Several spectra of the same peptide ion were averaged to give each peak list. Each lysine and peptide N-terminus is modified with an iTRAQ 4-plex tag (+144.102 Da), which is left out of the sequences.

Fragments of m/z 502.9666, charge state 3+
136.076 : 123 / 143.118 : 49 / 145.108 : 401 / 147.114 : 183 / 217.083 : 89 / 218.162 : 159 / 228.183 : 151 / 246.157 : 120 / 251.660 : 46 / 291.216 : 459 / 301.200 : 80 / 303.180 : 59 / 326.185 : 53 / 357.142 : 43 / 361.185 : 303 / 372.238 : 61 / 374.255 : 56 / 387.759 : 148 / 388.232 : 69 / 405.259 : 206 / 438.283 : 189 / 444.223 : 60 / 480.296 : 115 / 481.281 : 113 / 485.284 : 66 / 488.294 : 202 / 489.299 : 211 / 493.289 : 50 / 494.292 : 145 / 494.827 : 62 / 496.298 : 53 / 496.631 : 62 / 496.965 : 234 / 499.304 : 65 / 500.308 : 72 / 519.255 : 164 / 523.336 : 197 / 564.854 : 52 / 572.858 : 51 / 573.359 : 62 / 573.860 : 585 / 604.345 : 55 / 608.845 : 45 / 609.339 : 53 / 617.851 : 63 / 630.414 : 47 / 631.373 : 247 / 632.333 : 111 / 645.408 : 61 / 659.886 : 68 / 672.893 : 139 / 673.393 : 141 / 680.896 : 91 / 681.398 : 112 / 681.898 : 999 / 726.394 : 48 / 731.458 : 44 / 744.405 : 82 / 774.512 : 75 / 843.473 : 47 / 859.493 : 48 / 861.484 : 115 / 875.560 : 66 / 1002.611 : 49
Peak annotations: 291.216 = y1, 405.259 = y2, 251.660 = y3++, 774.512 = y4, 387.759 = y4++, 875.560 = y5, 438.283 = y5++, 494.827 = y6++, 523.336 = y7++, 573.860 = y8++, 631.373 = y9++, 246.157 = b1, 361.185 = b2, 519.255 = b4, 608.845 = b9++, 388.232 = y2-NH3, 485.284 = y3-NH3, 564.854 = y8-H2O++, 444.223 = b3-H2O, 494.292 = b7-H2O++, 218.162 = a1, 496.965 = precursor-H2O+++, 217.083 = int DT, 374.255 = int TK, 145.108 = intact tag, 609.339 = b9++ isotope
Candidate sequences:
1. TDTGLTKPNK (confidence 0.99)
Elemental formula: C57[13C]9H115N16[15N]3O20 | Monoisotopic mass: 1505.8779 Da | Share of listed intensity explained: 51% | Cleavages seen: 9 of 9

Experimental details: Biological source: Plasmodium falciparum. Peptide fragmentation: HCD.